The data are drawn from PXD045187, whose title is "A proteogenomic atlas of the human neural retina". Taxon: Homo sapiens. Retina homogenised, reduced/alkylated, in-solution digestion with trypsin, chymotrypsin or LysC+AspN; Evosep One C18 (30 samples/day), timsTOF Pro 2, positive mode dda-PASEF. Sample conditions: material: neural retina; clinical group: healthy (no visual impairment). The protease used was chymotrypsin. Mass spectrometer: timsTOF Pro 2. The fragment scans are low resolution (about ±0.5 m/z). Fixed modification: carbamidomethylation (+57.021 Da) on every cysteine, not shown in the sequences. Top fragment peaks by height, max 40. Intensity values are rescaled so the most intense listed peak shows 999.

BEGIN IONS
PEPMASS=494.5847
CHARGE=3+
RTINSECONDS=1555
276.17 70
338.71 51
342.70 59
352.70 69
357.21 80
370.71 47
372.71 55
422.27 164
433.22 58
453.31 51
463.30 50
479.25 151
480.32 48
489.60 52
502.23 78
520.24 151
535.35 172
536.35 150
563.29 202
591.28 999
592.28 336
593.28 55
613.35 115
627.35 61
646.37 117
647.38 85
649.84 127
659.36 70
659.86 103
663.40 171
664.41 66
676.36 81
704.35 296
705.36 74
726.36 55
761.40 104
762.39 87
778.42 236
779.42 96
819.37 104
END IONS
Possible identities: {"RM[+15.9949]ESALDQLKQF": "almost certain"}
Calculated mass: 1480.7344 Da; Precursor error: -1.4 ppm; Matched intensity: 70%; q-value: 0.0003; Organism: Homo sapiens; Peptide ends: one end was not made by the enzyme
Annotated peaks:
* 352.70 = b6 2+
* 422.27 = y3
* 433.22 = b3
* 502.23 = b4-H2O
* 520.24 = b4
* 535.35 = y4
* 563.29 = a5
* 591.28 = b5
* 592.28 = b5 iso1
* 646.37 = y5-NH3
* 649.84 = b11-H2O 2+
* 663.40 = y5
* 664.41 = y5 iso1
* 704.35 = b6
* 705.36 = b6 iso1
* 761.40 = y6-NH3
* 778.42 = y6
* 779.42 = y6 iso1
* 819.37 = b7